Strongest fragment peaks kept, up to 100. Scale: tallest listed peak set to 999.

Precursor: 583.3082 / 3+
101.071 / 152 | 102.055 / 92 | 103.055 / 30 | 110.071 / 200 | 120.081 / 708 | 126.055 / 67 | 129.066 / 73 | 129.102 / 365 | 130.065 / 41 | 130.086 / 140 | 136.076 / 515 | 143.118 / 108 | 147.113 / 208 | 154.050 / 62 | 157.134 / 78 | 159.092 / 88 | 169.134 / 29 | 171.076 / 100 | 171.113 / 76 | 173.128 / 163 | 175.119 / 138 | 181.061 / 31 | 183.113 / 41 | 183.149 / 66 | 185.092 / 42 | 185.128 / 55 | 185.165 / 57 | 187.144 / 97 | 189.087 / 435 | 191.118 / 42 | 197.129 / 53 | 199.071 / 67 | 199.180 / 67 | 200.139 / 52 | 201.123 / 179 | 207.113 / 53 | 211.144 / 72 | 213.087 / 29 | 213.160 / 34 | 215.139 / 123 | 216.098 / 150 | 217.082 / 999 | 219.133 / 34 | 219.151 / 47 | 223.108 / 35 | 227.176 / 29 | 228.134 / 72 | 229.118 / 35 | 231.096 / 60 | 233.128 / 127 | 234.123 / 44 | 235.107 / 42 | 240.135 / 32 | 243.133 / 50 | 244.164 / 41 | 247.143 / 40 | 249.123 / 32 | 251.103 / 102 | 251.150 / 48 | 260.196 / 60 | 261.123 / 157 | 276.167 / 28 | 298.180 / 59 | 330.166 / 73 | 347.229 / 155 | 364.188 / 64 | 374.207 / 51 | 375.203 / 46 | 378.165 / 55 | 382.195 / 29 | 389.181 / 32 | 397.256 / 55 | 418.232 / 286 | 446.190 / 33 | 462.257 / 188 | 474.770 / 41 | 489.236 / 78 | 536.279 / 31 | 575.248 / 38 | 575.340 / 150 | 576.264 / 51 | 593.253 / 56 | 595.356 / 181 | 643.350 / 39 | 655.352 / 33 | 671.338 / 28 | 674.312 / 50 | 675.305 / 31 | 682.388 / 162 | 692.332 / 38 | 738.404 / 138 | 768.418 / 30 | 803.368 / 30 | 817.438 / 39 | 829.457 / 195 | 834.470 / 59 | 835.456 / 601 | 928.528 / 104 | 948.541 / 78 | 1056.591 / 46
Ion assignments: {"y1": 147.113, "y2": 260.196, "y3": 397.256, "y5": 595.356, "y5++": 298.180, "y6": 682.388, "y7": 829.457, "y8": 928.528, "y9": 1056.591, "b2": 216.098, "b4": 446.190, "b5": 593.253, "b6": 692.332, "y1-H2O": 129.102, "y1-NH3": 130.086, "y11-NH3++": 643.350, "b2-NH3": 199.071, "b5-H2O": 575.248, "b6-H2O": 674.312, "b6-NH3": 675.305, "b7-NH3": 803.368, "internal-FVQ": 375.203, "internal-TEF": 378.165, "imm(Q)": 101.071, "imm(E)": 102.055, "imm(H)": 110.071, "imm(F)": 120.081}
Call: TNTEFVQVFSPTHLK (0.99)
PTMs: none
Chemical formula: C80H122N20O24
Theoretical neutral mass: 1746.8941 Da
Intensity explained: 31%
Bond coverage: 11 of 14
Observed mass: 1746.903 Da
Order not fixed by the main ion series: T1-N2, T3-E4, P11-T12

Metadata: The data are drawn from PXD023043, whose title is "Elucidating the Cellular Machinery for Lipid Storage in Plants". organism=Nicotiana benthamiana. Sample details: material: leaf GFP affinity capture eluate; extract: GFP-Trap pull-down, in-gel trypsin digest. Protease used: trypsin. The spectra were recorded on Q Exactive.